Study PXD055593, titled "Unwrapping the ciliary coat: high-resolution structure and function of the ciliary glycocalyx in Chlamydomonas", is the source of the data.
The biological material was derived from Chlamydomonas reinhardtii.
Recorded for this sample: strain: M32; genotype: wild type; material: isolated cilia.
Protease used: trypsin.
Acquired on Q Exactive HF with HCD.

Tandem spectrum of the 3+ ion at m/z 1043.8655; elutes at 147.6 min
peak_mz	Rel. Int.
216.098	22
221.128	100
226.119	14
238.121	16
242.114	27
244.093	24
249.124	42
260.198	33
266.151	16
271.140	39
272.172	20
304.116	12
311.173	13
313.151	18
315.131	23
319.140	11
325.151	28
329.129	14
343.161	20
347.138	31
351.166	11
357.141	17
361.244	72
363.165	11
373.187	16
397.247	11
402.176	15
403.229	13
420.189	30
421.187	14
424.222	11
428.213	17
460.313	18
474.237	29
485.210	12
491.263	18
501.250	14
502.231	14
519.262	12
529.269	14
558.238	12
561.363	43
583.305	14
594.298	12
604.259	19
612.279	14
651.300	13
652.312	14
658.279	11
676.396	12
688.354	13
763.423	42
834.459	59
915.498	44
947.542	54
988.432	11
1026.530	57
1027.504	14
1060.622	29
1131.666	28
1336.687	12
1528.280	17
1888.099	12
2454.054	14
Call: TFNGVC(cam)SVASATTVTGTTNEALLASDTVTLK [90%]
Modified residues: carbamidomethylation on C6
Error: +6.4 ppm
Intensity explained: 57%
Bond coverage: 14 of 30
Order not fixed by the main ion series: T1-F2, C6-E20, L30-K31
Assigned peaks:
ion	m/z
y2	260.20
y3	361.24
y4	460.31
y5	561.36
y6	676.40
y7	763.42
y8	834.46
y9	947.54
y10	1060.62
y11	1131.67
b2	249.12
b3	363.17
b4	420.19
b5	519.26
b4-H2O	402.18
b5-H2O	501.25
b5-NH3	502.23
a2	221.13
a5	491.26
int. TN	216.10
int. NE	244.09
int. NGV	271.14
int. SDT	304.12
int. NEA	315.13
int. FNG	319.14
int. VC(cam)S-H2O	329.13
int. VC(cam)S	347.14
int. NEAL	428.21